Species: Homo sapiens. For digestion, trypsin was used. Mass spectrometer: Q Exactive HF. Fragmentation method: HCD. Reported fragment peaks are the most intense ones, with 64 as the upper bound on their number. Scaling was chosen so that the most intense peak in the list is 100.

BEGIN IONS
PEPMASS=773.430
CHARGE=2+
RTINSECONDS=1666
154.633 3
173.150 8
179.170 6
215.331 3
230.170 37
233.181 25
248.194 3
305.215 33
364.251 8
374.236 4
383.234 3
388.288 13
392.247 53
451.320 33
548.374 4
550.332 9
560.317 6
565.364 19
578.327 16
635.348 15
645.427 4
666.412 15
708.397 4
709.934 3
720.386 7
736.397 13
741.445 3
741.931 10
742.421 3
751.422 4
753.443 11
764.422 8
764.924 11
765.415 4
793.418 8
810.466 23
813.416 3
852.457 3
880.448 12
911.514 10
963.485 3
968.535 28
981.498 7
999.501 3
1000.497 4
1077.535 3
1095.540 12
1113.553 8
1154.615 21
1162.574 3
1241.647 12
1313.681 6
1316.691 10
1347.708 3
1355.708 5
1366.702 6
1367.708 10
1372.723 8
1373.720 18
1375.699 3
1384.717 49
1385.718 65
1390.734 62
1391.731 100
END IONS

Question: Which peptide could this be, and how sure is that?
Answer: [TMTpro]-SWGTGSTNK[TMTpro], 0.99

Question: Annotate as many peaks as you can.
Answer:
305.215,tag ion
364.251,a1
392.247,b1
451.320,y1
550.332,a2
560.317,b2-H2O
565.364,y2
578.327,b2
635.348,b3
666.412,y3
708.397,a4
736.397,b4
753.443,y4
764.422,precursor-H2O²⁺
764.924,precursor-NH3²⁺
793.418,b5
810.466,y5
852.457,a6
880.448,b6
911.514,y6
963.485,b7-H2O
968.535,y7
981.498,b7
1077.535,b8-H2O
1095.540,b8
1154.615,y8

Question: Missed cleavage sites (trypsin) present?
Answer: It has none.

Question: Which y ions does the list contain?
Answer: y1, y2, y3, y4, y5, y6, y7 and y8.

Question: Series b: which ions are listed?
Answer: b1, b2, b3, b4, b5, b6, b7 and b8.

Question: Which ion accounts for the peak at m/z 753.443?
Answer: The ion at m/z 753.443 is y4, corresponding to the last 4 residues (STNK), charge 1+.